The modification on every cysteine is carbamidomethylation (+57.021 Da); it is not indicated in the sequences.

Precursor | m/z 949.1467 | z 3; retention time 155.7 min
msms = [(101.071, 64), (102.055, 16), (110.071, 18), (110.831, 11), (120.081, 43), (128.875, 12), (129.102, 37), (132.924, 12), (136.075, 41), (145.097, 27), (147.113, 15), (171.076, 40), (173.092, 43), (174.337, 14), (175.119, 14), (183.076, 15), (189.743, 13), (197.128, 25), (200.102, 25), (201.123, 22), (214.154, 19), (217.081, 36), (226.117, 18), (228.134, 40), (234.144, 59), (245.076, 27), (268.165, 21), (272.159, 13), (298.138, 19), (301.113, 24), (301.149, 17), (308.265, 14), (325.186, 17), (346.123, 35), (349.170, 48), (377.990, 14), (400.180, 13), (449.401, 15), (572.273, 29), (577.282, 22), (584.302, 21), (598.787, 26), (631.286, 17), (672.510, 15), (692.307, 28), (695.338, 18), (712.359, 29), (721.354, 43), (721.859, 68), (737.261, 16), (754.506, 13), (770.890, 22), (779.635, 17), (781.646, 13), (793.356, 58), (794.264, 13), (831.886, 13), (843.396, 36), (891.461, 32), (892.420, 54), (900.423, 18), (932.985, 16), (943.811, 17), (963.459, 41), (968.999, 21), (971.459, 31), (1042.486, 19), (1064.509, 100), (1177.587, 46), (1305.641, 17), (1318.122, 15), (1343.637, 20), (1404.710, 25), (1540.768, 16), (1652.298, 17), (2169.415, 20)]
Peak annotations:
- 147.113: y1 +K
- 234.144: y2 +S
- 349.170: y3 +D
- 577.282: y5 +EV
- 692.307: y6 +D
- 793.356: y7 +T
- 892.420: y8 +V
- 963.459: y9 +A
- 1064.509: y10 +T
- 1177.587: y11 +L
- 1305.641: y12 +Q
- 1404.710: y13 +V
- 400.180: b4
- 584.302: b6 +LA
- 712.359: b7 +Q
- 843.396: b8 +M
- 900.423: b9 +G
- 971.459: b10 +A
- 1042.486: b11 +A
- 1540.768: b16
- 695.338: b7-NH3
- 129.102: a2
- 200.102: internal-GAA
- 272.159: internal-TAV
- 301.113: internal-GDQ
- 301.149: internal-TAQ
- 346.123: internal-TDE
- 101.071: Q immonium
- 102.055: E immonium
First choice: VGDQLAQMGAATAQVVQLTAVTDEVDSK, probability 99%
Calculated mass: 2844.4175 Da
Error: +0.3 ppm
Share of listed intensity explained: 47%
Cleavages seen: 19 of 27
Precursor neutral mass: 2844.418 Da

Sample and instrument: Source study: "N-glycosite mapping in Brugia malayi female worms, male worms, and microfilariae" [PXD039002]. Sample organism: Brugia malayi. Digestion: trypsin. The spectra were recorded on Q Exactive.